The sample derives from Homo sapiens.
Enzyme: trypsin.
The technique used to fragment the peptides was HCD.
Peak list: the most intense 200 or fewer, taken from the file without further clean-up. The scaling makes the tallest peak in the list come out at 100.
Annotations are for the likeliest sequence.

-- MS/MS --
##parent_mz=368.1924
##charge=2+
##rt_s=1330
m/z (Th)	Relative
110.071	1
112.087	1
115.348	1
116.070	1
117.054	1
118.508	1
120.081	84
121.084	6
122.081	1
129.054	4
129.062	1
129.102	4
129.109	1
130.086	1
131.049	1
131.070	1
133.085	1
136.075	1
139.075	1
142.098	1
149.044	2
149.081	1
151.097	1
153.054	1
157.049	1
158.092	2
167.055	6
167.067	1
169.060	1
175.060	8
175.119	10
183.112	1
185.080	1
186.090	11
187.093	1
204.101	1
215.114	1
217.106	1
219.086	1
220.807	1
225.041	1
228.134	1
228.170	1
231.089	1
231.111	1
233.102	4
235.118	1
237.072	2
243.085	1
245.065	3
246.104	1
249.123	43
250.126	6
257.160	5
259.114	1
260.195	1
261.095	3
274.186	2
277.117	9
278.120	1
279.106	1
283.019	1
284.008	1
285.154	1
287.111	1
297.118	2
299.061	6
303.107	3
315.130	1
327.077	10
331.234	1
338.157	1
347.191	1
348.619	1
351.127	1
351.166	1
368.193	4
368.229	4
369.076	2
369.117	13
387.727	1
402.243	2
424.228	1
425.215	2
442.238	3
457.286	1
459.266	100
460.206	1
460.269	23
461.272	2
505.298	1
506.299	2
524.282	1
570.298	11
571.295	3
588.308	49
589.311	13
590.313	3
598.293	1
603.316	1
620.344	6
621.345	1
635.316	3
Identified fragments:
175.12	y1
274.19	y2
402.24	y3
459.27	y4
588.31	y5
277.12	b2
158.09	y1-NH3
257.16	y2-NH3
442.24	y4-NH3
570.30	y5-H2O
249.12	a2
368.19	p²⁺
228.13	internal-QV
285.15	internal-GQV
297.12	internal-EGQ-H2O
315.13	internal-EGQ
112.09	imm. R-NH3
120.08	imm. F
121.08	imm. F 13C
250.13	a2 13C
278.12	b2 13C
460.27	y4 13C
461.27	y4 13C2
589.31	y5 13C
590.31	y5 13C2
First choice: FEGQVR
Match confidence: 0.99
Molecular formula: C32H50N10O10; Error: -1.2 ppm; Intensity explained: 73%; Protein: Menin (MEN1, O00255); Neutral mass: 734.370 Da; Stretches of unproven order: none